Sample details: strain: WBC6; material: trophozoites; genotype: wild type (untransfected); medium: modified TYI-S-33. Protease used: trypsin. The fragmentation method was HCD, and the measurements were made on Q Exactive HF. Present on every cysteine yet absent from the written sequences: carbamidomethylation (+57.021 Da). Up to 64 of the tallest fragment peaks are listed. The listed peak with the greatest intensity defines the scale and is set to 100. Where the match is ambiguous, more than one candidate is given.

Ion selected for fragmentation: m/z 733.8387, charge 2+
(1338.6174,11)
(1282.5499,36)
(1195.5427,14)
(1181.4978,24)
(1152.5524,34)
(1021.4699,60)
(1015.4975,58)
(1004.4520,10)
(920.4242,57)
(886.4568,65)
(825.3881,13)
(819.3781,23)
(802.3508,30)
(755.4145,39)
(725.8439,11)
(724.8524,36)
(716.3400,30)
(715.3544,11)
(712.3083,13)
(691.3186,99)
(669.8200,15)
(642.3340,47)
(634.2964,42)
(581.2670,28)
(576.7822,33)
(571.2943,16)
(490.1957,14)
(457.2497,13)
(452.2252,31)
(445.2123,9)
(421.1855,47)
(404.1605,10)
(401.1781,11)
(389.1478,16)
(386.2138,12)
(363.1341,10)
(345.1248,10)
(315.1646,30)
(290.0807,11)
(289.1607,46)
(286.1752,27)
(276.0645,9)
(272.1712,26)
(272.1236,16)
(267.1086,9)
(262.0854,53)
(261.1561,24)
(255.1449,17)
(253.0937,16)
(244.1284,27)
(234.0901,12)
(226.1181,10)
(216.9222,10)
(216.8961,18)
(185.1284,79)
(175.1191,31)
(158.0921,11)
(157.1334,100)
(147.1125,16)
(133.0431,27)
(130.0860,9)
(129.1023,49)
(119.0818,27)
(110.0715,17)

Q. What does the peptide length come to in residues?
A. The peptide is 14 residues long.

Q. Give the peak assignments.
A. {"147.1125": "y1", "261.1561": "y2", "421.1855": "y3", "634.2964": "y6", "691.3186": "y7", "819.3781": "y8", "920.4242": "y9", "1021.4699": "y10", "1181.4978": "y11", "1282.5499": "y12", "185.1284": "b2", "286.1752": "b3", "129.1023": "y1-H2O", "130.0860": "y1-NH3", "244.1284": "y2-NH3", "404.1605": "y3-NH3", "802.3508": "y8-NH3", "1004.4520": "y10-NH3", "157.1334": "a2", "234.0901": "internal-TC-CO", "262.0854": "internal-TC", "345.1248": "internal-TCT-H2O", "363.1341": "internal-TCT", "133.0431": "imm(C(cam))"}

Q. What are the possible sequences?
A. AITCTTQGGGVCNK
Chance of being right: 99%

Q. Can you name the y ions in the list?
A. y1, y2, y3, y6, y7, y8, y9, y10, y11 and y12.

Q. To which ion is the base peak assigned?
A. Identity of m/z 157.1334: a2 - the first 2 residues (AI), charge 1+, minus CO.

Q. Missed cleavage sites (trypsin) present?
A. None present.